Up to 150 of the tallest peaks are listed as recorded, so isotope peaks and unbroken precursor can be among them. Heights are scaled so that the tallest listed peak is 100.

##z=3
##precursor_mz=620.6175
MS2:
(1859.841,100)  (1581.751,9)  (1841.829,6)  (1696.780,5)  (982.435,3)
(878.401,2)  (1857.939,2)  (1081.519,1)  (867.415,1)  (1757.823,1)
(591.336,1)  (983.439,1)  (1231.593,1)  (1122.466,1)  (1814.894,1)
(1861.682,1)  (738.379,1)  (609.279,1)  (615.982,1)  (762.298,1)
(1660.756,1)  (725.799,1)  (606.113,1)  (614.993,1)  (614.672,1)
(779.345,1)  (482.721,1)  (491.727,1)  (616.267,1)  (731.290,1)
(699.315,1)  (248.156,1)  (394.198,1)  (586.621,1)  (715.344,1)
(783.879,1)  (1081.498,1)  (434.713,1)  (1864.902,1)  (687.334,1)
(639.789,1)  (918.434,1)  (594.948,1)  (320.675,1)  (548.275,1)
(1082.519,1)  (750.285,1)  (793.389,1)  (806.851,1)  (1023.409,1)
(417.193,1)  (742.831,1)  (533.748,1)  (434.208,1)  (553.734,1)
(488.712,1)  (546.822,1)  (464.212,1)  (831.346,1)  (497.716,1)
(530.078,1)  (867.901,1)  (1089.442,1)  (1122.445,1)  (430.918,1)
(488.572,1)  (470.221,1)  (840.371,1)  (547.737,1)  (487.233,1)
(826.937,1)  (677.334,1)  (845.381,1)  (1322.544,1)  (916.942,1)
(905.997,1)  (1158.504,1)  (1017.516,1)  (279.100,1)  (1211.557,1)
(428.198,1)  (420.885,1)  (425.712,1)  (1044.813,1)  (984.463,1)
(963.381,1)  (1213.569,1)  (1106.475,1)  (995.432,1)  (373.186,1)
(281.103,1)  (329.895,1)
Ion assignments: 591.336 = y4+; 738.379 = y5+ +M[Oxidation]; 867.415 = y6+ +E; 434.208 = y6++; 982.435 = y7+ +D; 491.727 = y7++; 1081.519 = y8+ +V; 1581.751 = y12+; 1696.780 = y13+ +D; 279.100 = b2+ +YD; 464.212 = b4+ +GK; 779.345 = b6+ +WE; 878.401 = b7+ +V; 1122.466 = b9+ +DE; 806.851 = b12++ +M[Oxidation]K[hydroxyisobutyryl]E; 482.721 = y7-H2O++; 1017.516 = y8-CH4SO+; 840.371 = y13-NH3++; 762.298 = b6-NH3+; 488.712 = b8-NH3++; 1859.841 = precursor+; 983.439 = y7+ 13C; 1082.519 = y8+ 13C
Putative peptide: YDGKWEVDEM[Oxidation]K[hydroxyisobutyryl]ETK [speculative]
Measured neutral mass: 1858.831 Da

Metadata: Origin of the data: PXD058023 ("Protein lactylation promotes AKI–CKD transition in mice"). The origin of the sample is Mus musculus. Sample details: material: kidney. The sample was digested using trypsin. Data were collected on timsTOF Pro. Fragment peaks have been charge-reduced to 1+ wherever their charge could be determined.